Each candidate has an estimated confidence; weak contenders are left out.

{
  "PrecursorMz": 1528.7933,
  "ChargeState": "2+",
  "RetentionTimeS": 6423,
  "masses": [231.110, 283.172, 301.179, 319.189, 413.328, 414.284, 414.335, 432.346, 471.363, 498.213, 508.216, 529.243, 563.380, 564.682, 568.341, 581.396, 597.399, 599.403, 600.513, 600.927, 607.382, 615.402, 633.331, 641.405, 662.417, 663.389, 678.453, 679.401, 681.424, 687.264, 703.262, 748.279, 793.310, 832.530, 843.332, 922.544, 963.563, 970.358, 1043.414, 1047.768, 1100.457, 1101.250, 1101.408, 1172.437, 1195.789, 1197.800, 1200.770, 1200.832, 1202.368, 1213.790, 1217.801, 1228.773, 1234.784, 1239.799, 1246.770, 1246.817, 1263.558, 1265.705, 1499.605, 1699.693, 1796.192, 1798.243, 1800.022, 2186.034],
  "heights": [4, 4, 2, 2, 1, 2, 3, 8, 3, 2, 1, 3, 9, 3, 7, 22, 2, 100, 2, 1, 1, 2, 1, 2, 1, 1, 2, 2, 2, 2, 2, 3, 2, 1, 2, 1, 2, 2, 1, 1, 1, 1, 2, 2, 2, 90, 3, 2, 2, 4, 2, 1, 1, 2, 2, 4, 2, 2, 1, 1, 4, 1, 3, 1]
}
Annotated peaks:
568.341	y6
681.424	y7 +I
1101.408	b10
1172.437	b11 +A
1228.773	y12-NH3
748.279	b7-H2O
Rank 1: ESFGEDTGFMAEVLNAIPILLQIPGLPGK
Confidence in the match: 60%
Alternatives: none of these [40%]
Measured neutral mass: 3055.572 Da

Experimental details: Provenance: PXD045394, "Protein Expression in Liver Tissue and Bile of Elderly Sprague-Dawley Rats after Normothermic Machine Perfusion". Sampled organism(s): Rattus norvegicus. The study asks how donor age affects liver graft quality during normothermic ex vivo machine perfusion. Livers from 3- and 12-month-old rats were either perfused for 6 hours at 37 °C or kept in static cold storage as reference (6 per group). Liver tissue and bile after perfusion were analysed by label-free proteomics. Liver tissue homogenized and lyophilized; bile after 6 h perfusion; FASP digestion and desalting; nanoHPLC (UltiMate 3000) coupled to ESI-QTOF Impact II; ProteinScape label-free quantification, emPAI for bile. Recorded for this sample: strain: Sprague-Dawley; material: liver tissue. The proteins had been digested by trypsin. Acquired on impact II.